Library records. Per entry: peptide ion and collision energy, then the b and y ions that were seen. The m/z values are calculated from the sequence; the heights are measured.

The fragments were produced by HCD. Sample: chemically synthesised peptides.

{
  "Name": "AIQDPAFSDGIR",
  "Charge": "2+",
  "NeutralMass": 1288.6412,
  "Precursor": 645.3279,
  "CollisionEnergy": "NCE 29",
  "ions": {"862.442": [100, "y8"], "977.469": [33, "y9"], "431.725": [19, "y8(2+)"], "1105.527": [17, "y10"], "345.224": [15, "y3"], "185.128": [15, "b2"], "547.283": [14, "y5"], "694.352": [11, "y6"], "313.187": [9, "b3"], "765.389": [8, "y7"], "428.214": [7, "b4"], "175.119": [4, "y1"], "553.267": [4, "y10(2+)"], "460.251": [3, "y4"], "489.238": [2, "y9(2+)"], "596.304": [1, "b6"], "525.267": [1, "b5"], "609.809": [1, "y11(2+)"], "288.203": [1, "y2"]}
}

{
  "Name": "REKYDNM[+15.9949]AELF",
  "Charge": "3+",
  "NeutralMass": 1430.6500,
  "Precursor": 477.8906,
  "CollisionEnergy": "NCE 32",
  "ions": {"166.086": [100, "y1"], "577.251": [13, "b9(2+)"], "512.729": [12, "b8(2+)"], "692.336": [11, "b5"], "403.693": [10, "b6(2+)"], "279.170": [9, "y2"], "286.151": [7, "b2"], "806.379": [6, "b6"], "1153.494": [3, "b9"], "414.246": [3, "b3"]}
}

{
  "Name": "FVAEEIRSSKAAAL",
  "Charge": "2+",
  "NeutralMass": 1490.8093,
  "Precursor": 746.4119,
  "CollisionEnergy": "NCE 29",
  "ions": {"247.144": [100, "b2"], "645.346": [84, "b12(2+)"], "609.828": [65, "b11(2+)"], "1245.680": [55, "y12"], "623.344": [49, "y12(2+)"], "680.865": [42, "b13(2+)"], "318.181": [27, "b3"], "1147.611": [24, "b10"], "203.139": [22, "y2"], "1019.516": [15, "b9"], "672.878": [14, "y13(2+)"], "574.309": [14, "b10(2+)"], "1174.643": [13, "y11"], "1045.600": [13, "y10"], "916.557": [13, "y9"], "447.224": [12, "b4"], "803.473": [12, "y8"], "1218.648": [11, "b11"], "576.266": [10, "b5"], "845.452": [10, "b7"], "587.825": [6, "y11(2+)"], "932.484": [6, "b8"], "132.102": [6, "y1"], "473.308": [6, "y5"], "274.176": [5, "y3"], "345.213": [5, "y4"], "1289.685": [5, "b12"], "523.304": [4, "y10(2+)"], "689.350": [4, "b6"], "647.372": [3, "y7"], "458.782": [2, "y9(2+)"], "1344.748": [2, "y13"], "560.340": [2, "y6"]}
}